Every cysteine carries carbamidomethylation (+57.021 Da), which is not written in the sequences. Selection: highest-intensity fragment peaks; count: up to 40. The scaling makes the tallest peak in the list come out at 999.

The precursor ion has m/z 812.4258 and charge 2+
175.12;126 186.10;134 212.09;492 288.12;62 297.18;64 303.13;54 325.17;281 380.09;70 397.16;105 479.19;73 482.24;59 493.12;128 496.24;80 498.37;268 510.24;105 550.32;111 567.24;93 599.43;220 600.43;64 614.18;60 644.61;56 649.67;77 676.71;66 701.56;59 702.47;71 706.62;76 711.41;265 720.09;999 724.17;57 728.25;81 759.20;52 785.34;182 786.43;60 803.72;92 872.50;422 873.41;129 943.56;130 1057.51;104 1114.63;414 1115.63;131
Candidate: ANPNIGNASGETPLIR
Est. probability: 99%
Modified residues: none | Formula: C68H114N22O24 | Calculated monoisotopic mass: 1622.8376 Da | Intensity explained: 74% | Cleavages seen: 12 of 15 | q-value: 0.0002 | Protein: Ankyrin repeat domain-containing protein (N4G62_10110, A0ABU5LR11) | Precursor neutral mass: 1622.837 Da | Order taken from the database: A1-N2, P3-N4, P13-L14
Explained peaks: 175.12: y1+ | 288.12: y2+ | 498.37: y4+ | 599.43: y5+ | 728.25: y6+ | 785.34: y7+ | 872.50: y8+ | 943.56: y9+ | 1057.51: y10+ | 1114.63: y11+ | 720.09: y14++ | 186.10: b2+ | 397.16: b4+ | 510.24: b5+ | 567.24: b6+ | 711.41: y6-NH3+ | 380.09: b4-NH3+ | 493.12: b5-NH3+ | 550.32: b6-NH3+ | 482.24: a5+ | 803.72: prec-H2O++ | 600.43: y5+ isotope | 786.43: y7+ isotope | 873.41: y8+ isotope | 1115.63: y11+ isotope

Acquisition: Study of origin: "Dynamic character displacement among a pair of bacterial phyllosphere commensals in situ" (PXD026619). Species in the dataset: Rhizobium sp. Leaf68 and Sphingomonas sp. Leaf257. Proteins were subjected to digestion with trypsin. Mass spectrometer: Orbitrap Fusion. Fragmentation method: HCD. Fragment tolerance: 0.5 m/z.